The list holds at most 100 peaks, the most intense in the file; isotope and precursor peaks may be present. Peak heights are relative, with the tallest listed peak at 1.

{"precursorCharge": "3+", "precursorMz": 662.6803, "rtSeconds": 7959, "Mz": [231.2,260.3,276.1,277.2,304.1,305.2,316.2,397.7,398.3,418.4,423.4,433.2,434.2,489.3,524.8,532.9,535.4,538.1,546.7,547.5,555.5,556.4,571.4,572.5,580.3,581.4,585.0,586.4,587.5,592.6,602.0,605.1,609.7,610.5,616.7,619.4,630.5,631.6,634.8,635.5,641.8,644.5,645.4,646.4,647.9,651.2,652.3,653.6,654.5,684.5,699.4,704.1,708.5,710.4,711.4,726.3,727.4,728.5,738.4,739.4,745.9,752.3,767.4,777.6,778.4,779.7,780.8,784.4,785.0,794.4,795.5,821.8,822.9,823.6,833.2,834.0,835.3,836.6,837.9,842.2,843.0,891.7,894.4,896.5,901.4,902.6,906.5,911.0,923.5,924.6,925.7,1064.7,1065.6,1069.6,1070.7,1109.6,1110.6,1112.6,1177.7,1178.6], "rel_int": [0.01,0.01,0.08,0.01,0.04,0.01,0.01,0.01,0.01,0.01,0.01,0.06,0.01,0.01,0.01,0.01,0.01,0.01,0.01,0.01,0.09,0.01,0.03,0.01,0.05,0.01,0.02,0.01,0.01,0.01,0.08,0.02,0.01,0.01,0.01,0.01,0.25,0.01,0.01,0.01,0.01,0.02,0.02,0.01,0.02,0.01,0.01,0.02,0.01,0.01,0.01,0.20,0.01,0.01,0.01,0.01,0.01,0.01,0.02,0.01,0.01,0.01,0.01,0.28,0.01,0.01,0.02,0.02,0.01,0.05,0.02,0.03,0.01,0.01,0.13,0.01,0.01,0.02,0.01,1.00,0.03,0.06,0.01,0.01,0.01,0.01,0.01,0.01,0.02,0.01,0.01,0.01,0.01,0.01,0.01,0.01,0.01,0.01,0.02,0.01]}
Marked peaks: 276.1 [a(2)], 304.1 [b(2)], 433.2 [b(3)], 434.2 [b(3) iso1], 571.4 [y(5)], 572.5 [y(5) iso1], 580.3 [b(4)], 581.4 [b(4) iso1], 602.0 [y(11)²⁺], 630.5 [y(12)²⁺], 704.1 [y(13)²⁺], 777.6 [y(14)²⁺], 784.4 [b(6)], 833.2 [y(15)-H2O²⁺], 842.2 [y(15)²⁺], 891.7 [y(16)²⁺]
Putative peptide: [+57.0215]-FVEFFGPGVQHLPLADR
Assignment confidence: very likely, 85%
Mods: carbamidomethylation on the N-terminus; Molecular formula: C94H136N24O24; Precursor mass error: +1.6 ppm; Matched intensity: 70%; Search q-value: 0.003; From protein: Aconitate hydratase A (acnA, P63433); Precursor neutral mass: 1985.019 Da; Stretches of unproven order: P7-L12, P13-R17

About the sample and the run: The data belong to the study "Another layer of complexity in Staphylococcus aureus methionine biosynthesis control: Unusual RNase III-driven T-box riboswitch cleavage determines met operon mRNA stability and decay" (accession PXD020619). This one is from Staphylococcus aureus subsp. aureus str. Newman. The protein sample was treated with trypsin for digestion. Ion dissociation was performed by CID. Fragment tolerance: 0.5 m/z.